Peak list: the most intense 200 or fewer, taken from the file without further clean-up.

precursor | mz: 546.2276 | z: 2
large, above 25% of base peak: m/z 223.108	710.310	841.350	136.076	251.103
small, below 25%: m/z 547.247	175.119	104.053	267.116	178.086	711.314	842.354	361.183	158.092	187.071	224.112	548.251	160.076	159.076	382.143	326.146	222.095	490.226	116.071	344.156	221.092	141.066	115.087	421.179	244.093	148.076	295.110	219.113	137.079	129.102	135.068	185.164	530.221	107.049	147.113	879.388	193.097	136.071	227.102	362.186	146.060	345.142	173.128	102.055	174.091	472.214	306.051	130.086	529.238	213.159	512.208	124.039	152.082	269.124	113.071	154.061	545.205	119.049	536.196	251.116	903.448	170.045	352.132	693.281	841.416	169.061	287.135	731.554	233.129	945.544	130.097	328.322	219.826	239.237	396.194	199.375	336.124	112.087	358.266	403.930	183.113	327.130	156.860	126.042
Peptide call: SYMYGEGER
Probability correct: 0.99
Alternatives: nothing close
Modified residues: none | Calculated monoisotopic mass: 1090.4390 Da | Explained intensity: 77% | Bonds covered: 5 of 8 | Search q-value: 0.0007 | Observed mass: 1090.441 Da | Order taken from the database: S1-Y2, Y4-G5, G7-E8
Marked peaks: y1 (175.119), y3 (361.183), y4 (490.226), y6 (710.310), y7 (841.350), y7^2+ (421.179), b2 (251.103), b3 (382.143), y1-NH3 (158.092), y2-NH3 (287.135), y3-NH3 (344.156), y4-H2O (472.214), y5-H2O (529.238), y5-NH3 (530.221), y6-NH3 (693.281), a2 (223.108), internal GE-CO (159.076), internal GE-H2O (169.061), internal GE (187.071), internal YG-CO (193.097), internal YG (221.092), internal GEG (244.093), internal YM-CO (267.116), internal YM (295.110), internal MYG (352.132), imm E (102.055), imm M (104.053), imm R-NH3 (112.087), imm Y (136.076), imm Y isotope (137.079), a2 isotope (224.112), y3 isotope (362.186), y6 isotope (711.314), y7 isotope (842.354)

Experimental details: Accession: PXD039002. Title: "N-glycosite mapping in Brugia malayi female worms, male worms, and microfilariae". The biological material was derived from Brugia malayi. Experimental condition: material: whole worms; time: adult female; treatment: PNGase F deglycosylation in 18O water; extract: total tryptic peptides (no enrichment). The protease here was trypsin. The mass spectrometer used was Q Exactive, with HCD as the fragmentation method.